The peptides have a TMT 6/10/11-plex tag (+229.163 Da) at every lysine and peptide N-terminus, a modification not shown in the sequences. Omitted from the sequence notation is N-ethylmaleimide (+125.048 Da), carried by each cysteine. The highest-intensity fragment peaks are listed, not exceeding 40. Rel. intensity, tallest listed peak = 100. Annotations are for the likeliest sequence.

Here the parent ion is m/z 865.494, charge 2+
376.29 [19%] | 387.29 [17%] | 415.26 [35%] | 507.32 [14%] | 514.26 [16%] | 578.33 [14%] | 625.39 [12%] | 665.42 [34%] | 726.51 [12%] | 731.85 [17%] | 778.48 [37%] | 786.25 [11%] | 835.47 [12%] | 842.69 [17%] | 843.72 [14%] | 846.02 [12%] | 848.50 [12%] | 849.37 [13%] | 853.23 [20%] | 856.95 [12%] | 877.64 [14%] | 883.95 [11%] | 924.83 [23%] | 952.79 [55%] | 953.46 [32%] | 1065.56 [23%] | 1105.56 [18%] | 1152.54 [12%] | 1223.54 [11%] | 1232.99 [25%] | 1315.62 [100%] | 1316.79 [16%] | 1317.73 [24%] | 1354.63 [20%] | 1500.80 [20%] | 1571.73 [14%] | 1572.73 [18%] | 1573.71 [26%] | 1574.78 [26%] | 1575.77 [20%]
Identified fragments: 376.29 y1, 507.32 y2, 578.33 y3, 665.42 y4, 778.48 y5, 877.64 y6, 1105.56 y7, 1315.62 y9, 415.26 b2, 625.39 b4, 1065.56 b7, 1152.54 b8, 1223.54 b9, 1354.63 b10, 835.47 b5-H2O, 387.29 a2, 1316.79 y9 isotope
Plausible peptides:
- GQPLCVLSAMK [99%]
Modifications: only the fixed ones | Chemical formula: C71[13C]8H134N16[15N]2O20S2 | Matched intensity: 48% | Bond coverage: 8 of 10 | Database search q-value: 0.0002 | Residues the ladder does not order: G1-Q2, P3-L4

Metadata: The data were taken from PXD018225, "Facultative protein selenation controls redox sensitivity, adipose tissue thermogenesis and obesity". The specimen is from Mus musculus. Peptides were generated by digestion with trypsin. Note that the data were acquired on LTQ Orbitrap Velos with CID fragmentation. MS2 resolution: low (0.5 m/z tolerance).